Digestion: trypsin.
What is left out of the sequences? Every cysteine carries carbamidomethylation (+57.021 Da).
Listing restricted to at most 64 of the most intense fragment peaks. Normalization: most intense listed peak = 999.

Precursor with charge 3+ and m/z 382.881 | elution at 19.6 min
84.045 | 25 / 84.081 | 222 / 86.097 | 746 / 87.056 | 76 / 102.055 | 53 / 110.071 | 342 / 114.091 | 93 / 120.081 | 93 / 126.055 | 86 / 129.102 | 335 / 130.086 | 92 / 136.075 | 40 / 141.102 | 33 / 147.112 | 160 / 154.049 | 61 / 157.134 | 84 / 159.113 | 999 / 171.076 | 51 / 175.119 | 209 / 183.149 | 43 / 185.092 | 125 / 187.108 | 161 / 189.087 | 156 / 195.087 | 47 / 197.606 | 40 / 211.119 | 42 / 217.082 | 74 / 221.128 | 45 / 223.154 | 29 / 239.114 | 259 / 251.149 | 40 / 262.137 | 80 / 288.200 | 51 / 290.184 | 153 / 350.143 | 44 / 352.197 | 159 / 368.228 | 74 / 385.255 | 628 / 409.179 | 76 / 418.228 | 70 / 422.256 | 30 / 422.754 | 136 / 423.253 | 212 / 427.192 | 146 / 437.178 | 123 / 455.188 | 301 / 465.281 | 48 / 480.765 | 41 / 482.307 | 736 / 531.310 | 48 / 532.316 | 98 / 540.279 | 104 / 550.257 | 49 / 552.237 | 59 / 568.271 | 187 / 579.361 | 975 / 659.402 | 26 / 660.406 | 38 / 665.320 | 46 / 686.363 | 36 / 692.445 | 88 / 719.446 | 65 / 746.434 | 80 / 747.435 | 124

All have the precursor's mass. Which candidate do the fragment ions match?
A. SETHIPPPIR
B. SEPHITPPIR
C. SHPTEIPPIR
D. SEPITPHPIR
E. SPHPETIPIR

Selected: A, SETHIPPPIR. Count of matched b and y ions: 11 for A, 6 for B, 6 for C, 4 for D and 4 for E.

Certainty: secure
Peak identities: 175.119 is y1; 288.200 is y2; 385.255 is y3; 482.307 is y4; 579.361 is y5; 290.184 is y5^2+; 692.445 is y6; 217.082 is b2; 455.188 is b4; 568.271 is b5; 665.320 is b6; 368.228 is y3-17; 465.281 is y4-17; 437.178 is b4-18; 550.257 is b5-18; 189.087 is a2; 427.192 is a4; 540.279 is a5; 211.119 is int. TH-28; 223.154 is int. HI-28; 239.114 is int. TH; 251.149 is int. HI; 352.197 is int. THI; 84.045 is imm. E-18; 86.097 is imm. L/I; 102.055 is imm. E; 110.071 is imm. H